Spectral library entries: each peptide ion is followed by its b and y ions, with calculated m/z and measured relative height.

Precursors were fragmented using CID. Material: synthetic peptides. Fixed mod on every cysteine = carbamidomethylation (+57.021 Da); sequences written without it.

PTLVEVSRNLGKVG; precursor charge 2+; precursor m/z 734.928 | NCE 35
    mz 303.203 relInt 4 id y3+
    mz 312.192 relInt 6 id b3+
    mz 360.224 relInt 6 id y4+
    mz 411.260 relInt 9 id b4+
    mz 441.756 relInt 3 id b8++
    mz 473.308 relInt 2 id y5+
    mz 498.777 relInt 11 id b9++
    mz 529.801 relInt 2 id y10++
    mz 540.303 relInt 11 id b5+
    mz 555.319 relInt 6 id b10++
    mz 579.336 relInt 3 id y11++
    mz 583.830 relInt 4 id b11++
    mz 587.351 relInt 4 id y6+
    mz 635.878 relInt 12 id y12++
    mz 639.371 relInt 25 id b6+
    mz 647.878 relInt 93 id b12++
    mz 686.401 relInt 5 id y13++
    mz 697.412 relInt 100 id b13++
    mz 726.403 relInt 11 id b7+
    mz 743.452 relInt 6 id y7+
    mz 830.484 relInt 22 id y8+
    mz 882.504 relInt 9 id b8+
    mz 929.553 relInt 19 id y9+
    mz 996.547 relInt 9 id b9+
    mz 1058.595 relInt 23 id y10+
    mz 1109.631 relInt 35 id b10+
    mz 1157.664 relInt 11 id y11+
    mz 1166.653 relInt 38 id b11+
    mz 1270.748 relInt 3 id y12+
    mz 1294.748 relInt 3 id b12+

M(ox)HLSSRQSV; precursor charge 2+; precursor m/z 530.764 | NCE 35
    mz 205.118 relInt 3 id y2+
    mz 285.102 relInt 47 id b2+
    mz 333.177 relInt 1 id y3+
    mz 364.679 relInt 1 id b6++
    mz 398.186 relInt 50 id b3+
    mz 428.708 relInt 19 id b7++
    mz 457.246 relInt 10 id y8++
    mz 472.224 relInt 48 id b8++
    mz 485.218 relInt 20 id b4+
    mz 489.278 relInt 15 id y4+
    mz 572.250 relInt 2 id b5+
    mz 576.310 relInt 16 id y5+
    mz 663.342 relInt 100 id y6+
    mz 728.351 relInt 5 id b6+
    mz 776.426 relInt 83 id y7+
    mz 856.409 relInt 2 id b7+
    mz 913.485 relInt 3 id y8+

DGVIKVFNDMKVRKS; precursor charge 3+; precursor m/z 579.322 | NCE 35
    mz 234.145 relInt 2 id y2+
    mz 245.161 relInt 2 id y4++
    mz 257.155 relInt 2 id b5++
    mz 272.124 relInt 18 id b3+
    mz 309.208 relInt 6 id y5++
    mz 374.729 relInt 64 id y6++
    mz 385.208 relInt 7 id b4+
    mz 390.246 relInt 6 id y3+
    mz 432.242 relInt 4 id y7++
    mz 437.245 relInt 2 id b8++
    mz 489.314 relInt 54 id y4+
    mz 494.759 relInt 2 id b9++
    mz 513.303 relInt 8 id b5+
    mz 560.279 relInt 8 id b10++
    mz 562.798 relInt 18 id y9++
    mz 612.372 relInt 62 id b6+
    mz 617.409 relInt 23 id y5+
    mz 624.326 relInt 3 id b11++
    mz 673.860 relInt 2 id b12++
    mz 676.379 relInt 80 id y11++
    mz 732.921 relInt 100 id y12++
    mz 748.450 relInt 8 id y6+
    mz 751.911 relInt 2 id b13++
    mz 759.440 relInt 4 id b7+
    mz 782.456 relInt 5 id y13++
    mz 810.966 relInt 2 id y14++
    mz 815.958 relInt 3 id b14++
    mz 863.477 relInt 3 id y7+
    mz 873.483 relInt 6 id b8+
    mz 977.520 relInt 2 id y8+
    mz 988.510 relInt 30 id b9+
    mz 1119.550 relInt 3 id b10+
    mz 1124.588 relInt 2 id y9+

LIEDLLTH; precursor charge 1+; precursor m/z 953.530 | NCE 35
    mz 356.218 relInt 2 id b3+
    mz 370.208 relInt 18 id y3+
    mz 471.245 relInt 36 id b4+
    mz 483.293 relInt 29 id y4+
    mz 584.329 relInt 87 id b5+
    mz 598.320 relInt 27 id y5+
    mz 697.413 relInt 63 id b6+
    mz 727.362 relInt 36 id y6+
    mz 798.461 relInt 100 id b7+
    mz 840.446 relInt 10 id y7+

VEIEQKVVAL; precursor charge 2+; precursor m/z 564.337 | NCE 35
    mz 203.139 relInt 30 id y2+
    mz 229.118 relInt 23 id b2+
    mz 302.207 relInt 8 id y3+
    mz 342.202 relInt 9 id b3+
    mz 401.276 relInt 2 id y4+
    mz 413.737 relInt 10 id b7++
    mz 450.282 relInt 15 id y8++
    mz 463.271 relInt 26 id b8++
    mz 471.245 relInt 11 id b4+
    mz 498.790 relInt 73 id b9++
    mz 514.803 relInt 2 id y9++
    mz 529.371 relInt 8 id y5+
    mz 599.304 relInt 17 id b5+
    mz 657.429 relInt 13 id y6+
    mz 727.398 relInt 5 id b6+
    mz 786.472 relInt 20 id y7+
    mz 826.467 relInt 29 id b7+
    mz 899.556 relInt 39 id y8+
    mz 925.535 relInt 100 id b8+
    mz 996.572 relInt 22 id b9+

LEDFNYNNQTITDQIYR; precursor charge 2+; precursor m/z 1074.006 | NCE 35
    mz 338.182 relInt 9 id y2+
    mz 358.161 relInt 2 id b3+
    mz 451.266 relInt 8 id y3+
    mz 505.229 relInt 2 id b4+
    mz 579.325 relInt 19 id y4+
    mz 619.272 relInt 3 id b5+
    mz 694.352 relInt 19 id y5+
    mz 764.873 relInt 8 id y12++
    mz 782.336 relInt 8 id b6+
    mz 795.400 relInt 100 id y6+
    mz 821.895 relInt 2 id y13++
    mz 895.429 relInt 11 id y14++
    mz 896.378 relInt 8 id b7+
    mz 908.484 relInt 27 id y7+
    mz 952.942 relInt 5 id y15++
    mz 1009.531 relInt 45 id y8+
    mz 1010.421 relInt 29 id b8+
    mz 1017.464 relInt 3 id y16++
    mz 1137.590 relInt 16 id y9+
    mz 1138.480 relInt 15 id b9+
    mz 1239.528 relInt 4 id b10+
    mz 1251.633 relInt 20 id y10+
    mz 1352.612 relInt 16 id b11+
    mz 1365.676 relInt 33 id y11+
    mz 1453.659 relInt 2 id b12+
    mz 1528.739 relInt 15 id y12+
    mz 1568.686 relInt 6 id b13+
    mz 1642.782 relInt 8 id y13+
    mz 1696.745 relInt 3 id b14+
    mz 1809.829 relInt 5 id b15+
    mz 1972.892 relInt 3 id b16+